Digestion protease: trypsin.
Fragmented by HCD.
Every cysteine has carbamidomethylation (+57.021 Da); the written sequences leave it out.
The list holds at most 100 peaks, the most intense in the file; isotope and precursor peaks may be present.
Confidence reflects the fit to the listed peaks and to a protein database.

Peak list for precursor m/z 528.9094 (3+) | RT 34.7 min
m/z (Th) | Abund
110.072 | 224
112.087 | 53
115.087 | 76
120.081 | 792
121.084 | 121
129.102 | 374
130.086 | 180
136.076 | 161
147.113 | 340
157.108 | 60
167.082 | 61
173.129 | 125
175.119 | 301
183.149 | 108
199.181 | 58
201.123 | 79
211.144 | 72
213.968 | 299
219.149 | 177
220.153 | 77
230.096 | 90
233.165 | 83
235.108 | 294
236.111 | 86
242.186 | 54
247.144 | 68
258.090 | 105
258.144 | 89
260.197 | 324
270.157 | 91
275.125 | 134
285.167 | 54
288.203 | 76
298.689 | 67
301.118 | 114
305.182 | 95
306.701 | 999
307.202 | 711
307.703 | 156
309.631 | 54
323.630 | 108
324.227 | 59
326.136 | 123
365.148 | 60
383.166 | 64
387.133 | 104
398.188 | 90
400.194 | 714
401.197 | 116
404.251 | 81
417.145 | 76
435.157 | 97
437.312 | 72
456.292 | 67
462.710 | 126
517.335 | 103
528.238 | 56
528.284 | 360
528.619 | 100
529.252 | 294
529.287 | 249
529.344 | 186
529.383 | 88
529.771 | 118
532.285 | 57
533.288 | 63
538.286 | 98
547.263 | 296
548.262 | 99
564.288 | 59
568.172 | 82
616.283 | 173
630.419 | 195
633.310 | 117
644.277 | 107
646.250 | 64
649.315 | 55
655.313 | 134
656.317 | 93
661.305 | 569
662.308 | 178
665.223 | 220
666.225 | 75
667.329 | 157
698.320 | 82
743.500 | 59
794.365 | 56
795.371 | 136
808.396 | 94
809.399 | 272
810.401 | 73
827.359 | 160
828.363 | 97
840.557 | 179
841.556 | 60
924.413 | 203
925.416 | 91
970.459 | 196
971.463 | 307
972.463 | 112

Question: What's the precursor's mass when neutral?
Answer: The m/z less the proton mass (1.00728), all multiplied by 3, is 1583.706 Da.

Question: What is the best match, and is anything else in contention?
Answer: RQDFNPCEYDLK [0.99]

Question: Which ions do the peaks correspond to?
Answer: 112.09 = R-17 immonium; 120.08 = F immonium; 121.08 = F immonium M+1; 129.10 = y1-18; 130.09 = y1-17; 136.08 = Y immonium; 147.11 = y1; 242.19 = y2-18; 260.20 = y2; 285.17 = b2; 383.17 = b3-17; 387.13 = int. PCE; 400.19 = b3; 401.20 = b3 M+1; 462.71 = y7^2+; 538.29 = y4; 547.26 = b4; 548.26 = b4 M+1; 568.17 = int. CEYD; 633.31 = a5; 644.28 = b5-17; 649.32 = y5-18; 661.31 = b5; 662.31 = b5 M+1; 665.22 = int. PCEYD; 666.23 = int. PCEYD M+1; 667.33 = y5; 827.36 = y6; 828.36 = y6 M+1; 924.41 = y7; 925.42 = y7 M+1

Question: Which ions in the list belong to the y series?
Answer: y1, y2, y4, y5, y6 and y7.